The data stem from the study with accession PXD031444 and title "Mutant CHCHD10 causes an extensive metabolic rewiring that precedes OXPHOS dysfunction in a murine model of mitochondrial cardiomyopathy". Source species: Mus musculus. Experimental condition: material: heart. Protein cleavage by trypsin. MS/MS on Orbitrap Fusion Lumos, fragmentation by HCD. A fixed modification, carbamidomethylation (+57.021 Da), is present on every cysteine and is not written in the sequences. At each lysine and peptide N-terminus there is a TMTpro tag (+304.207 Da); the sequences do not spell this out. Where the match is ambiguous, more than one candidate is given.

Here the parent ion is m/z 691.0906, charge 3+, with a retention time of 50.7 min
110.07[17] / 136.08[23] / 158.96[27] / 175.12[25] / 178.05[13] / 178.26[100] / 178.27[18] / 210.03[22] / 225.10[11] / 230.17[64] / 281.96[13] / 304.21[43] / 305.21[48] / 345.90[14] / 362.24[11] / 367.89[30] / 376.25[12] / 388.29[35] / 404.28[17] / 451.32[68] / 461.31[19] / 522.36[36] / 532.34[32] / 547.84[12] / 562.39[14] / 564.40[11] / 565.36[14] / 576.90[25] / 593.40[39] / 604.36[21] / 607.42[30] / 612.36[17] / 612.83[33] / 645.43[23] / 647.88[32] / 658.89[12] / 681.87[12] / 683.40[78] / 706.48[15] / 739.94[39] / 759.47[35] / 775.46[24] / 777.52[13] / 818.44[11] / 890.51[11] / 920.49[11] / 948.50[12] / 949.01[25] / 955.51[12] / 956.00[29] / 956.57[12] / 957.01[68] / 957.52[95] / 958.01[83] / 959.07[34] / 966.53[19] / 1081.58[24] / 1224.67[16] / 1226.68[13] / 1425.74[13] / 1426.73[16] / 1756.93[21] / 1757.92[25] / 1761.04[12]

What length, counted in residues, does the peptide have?
11 residues.

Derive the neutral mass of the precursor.
It comes to 2070.250 Da, via (m/z − 1.00728) × 3.

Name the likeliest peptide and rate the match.
VKEEEAALAAK
Probability correct: 99%

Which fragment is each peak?
cleaved tag: 305.21
b1: 404.28
y1: 451.32
y2: 522.36
b4^2+: 547.84
y3: 593.40
b5^2+: 612.36
b6^2+: 647.88
b7^2+: 683.40
y4: 706.48
b8^2+: 739.94
b9^2+: 775.46
y5: 777.52
Probable second peptide in the scan: GVAINMVTEEDKR [z=3] - y1 175.12, b2 461.31, b3 532.34, y2 607.42, b4 645.43, b5 759.47, b6 890.51, y6 1081.58, y9 1425.74